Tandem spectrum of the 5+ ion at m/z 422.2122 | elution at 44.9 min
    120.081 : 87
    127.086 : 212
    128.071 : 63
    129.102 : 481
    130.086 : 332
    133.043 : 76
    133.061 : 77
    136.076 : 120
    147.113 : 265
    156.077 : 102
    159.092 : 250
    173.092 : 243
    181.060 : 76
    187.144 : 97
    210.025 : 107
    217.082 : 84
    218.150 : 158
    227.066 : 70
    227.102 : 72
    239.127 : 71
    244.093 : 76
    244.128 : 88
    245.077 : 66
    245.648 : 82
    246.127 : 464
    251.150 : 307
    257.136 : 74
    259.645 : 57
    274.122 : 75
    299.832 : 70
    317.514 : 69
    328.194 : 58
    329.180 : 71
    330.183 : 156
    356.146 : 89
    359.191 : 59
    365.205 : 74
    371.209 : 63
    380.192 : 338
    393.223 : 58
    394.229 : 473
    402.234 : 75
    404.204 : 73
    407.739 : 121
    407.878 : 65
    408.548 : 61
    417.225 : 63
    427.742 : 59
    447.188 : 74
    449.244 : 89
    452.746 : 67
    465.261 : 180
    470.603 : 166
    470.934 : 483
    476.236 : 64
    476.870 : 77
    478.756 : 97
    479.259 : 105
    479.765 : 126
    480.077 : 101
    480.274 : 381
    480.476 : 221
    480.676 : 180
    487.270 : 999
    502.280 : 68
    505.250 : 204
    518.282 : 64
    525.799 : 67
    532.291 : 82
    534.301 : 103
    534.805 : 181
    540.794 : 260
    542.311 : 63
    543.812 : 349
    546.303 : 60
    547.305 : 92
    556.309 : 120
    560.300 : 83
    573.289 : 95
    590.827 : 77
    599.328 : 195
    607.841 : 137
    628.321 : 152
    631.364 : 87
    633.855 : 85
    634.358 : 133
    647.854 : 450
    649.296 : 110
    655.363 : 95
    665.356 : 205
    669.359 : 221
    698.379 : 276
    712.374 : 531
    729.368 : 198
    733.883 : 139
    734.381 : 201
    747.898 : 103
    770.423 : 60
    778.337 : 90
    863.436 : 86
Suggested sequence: LHEPGDEDQLWAERRQK
How sure: 99%
Not ruled out: none close
Modified residues: none
Elemental formula: C90H139N29O30
Theoretical neutral mass: 2106.0243 Da
Precursor mass error: +0.2 ppm
Bond coverage: 10 of 16
Protein: Protein PRRC2C-like (LOC113493000, A0A7E5VE28)
Location: 318-334
Observed mass: 2106.025 Da
Residues the ladder does not order: L1-H2, G5-D6, A12-Q16
Annotation:
ion	m/z
y7++	487.270
y1-H2O	129.102
y6++	394.229
y8++	543.812
b3	380.192
y1-NH3	130.086
b2	251.150
y1	147.113
imm W	159.092
y10++	665.356
y9-NH3++	599.328
y8-H2O++	534.805
y9++	607.841
y7-NH3++ M+2	479.765
b6	649.296
y7-NH3++ M+1	479.259
y7-NH3++	478.756
b7	778.337
b8++	447.188
b4++	239.127
LWA internal	371.209
y6-NH3	770.423

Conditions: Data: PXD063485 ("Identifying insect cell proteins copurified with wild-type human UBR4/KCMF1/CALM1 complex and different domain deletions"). Sample: Trichoplusia ni. Conditions of this sample: strain: High Five cells; material: purified recombinant human UBR4/KCMF1/CALM1 complex with copurified insect proteins; extract: HisTrap affinity and size-exclusion purification. Protein digestion was performed with trypsin. The instrument was Orbitrap Exploris 480, and the fragmentation method was HCD.